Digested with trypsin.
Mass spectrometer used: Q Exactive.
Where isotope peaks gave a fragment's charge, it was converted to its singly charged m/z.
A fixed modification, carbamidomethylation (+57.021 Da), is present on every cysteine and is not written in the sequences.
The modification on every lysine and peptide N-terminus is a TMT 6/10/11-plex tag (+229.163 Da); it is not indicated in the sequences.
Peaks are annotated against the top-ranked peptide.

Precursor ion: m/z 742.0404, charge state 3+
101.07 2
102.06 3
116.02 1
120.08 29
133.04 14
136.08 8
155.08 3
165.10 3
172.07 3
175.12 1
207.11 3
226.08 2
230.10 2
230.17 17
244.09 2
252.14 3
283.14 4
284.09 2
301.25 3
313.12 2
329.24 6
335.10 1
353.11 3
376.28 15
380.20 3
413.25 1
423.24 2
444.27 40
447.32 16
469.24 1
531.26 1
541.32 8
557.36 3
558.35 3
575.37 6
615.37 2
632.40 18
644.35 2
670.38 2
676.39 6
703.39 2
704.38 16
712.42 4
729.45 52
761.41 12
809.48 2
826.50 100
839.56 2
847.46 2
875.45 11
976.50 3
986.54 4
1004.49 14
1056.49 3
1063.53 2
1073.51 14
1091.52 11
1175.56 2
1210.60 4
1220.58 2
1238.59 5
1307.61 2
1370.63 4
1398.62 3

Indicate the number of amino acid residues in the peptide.
The peptide has 16 residues.

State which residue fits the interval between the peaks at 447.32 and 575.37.
Delta = 128.05; match: glutamine (Q) (residue mass 128.06).

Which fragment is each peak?
376.28 is y1 | 447.32 is y2 | 575.37 is y3 | 632.40 is y4 | 729.45 is y5 | 826.50 is y6 | 986.54 is y7 | 329.24 is b1 | 444.27 is b2 | 541.32 is b3 | 704.38 is b4 | 761.41 is b5 | 875.45 is b6 | 1004.49 is b7 | 1091.52 is b8 | 1238.59 is b9 | 1398.62 is b10 | 557.36 is y3-18 | 558.35 is y3-17 | 615.37 is y4-17 | 712.42 is y5-17 | 809.48 is y6-17 | 1073.51 is b8-18 | 1220.58 is b9-18 | 301.25 is a1 | 676.39 is a4 | 847.46 is a6 | 976.50 is a7 | 1063.53 is a8 | 1210.60 is a9 | 1370.63 is a10 | 155.08 is int PG | 172.07 is int GN | 226.08 is int NE-18 | 244.09 is int NE | 252.14 is int PPG | 283.14 is int PGQ | 380.20 is int PPGQ | 101.07 is immonium Q | 102.06 is immonium E | 120.08 is immonium F | 133.04 is immonium C(cam) | 136.08 is immonium Y | 230.17 is tag ion

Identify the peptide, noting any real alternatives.
#1 VDPYGNESFCPPGQAK - 99%

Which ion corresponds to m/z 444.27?
m/z: 444.27 | Ion: b2 | Description: the first 2 residues (VD), charge 1+

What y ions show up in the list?
y1, y2, y3, y4, y5, y6 and y7.

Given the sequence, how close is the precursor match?
Calc. m/z 742.0418, error -1.9 ppm.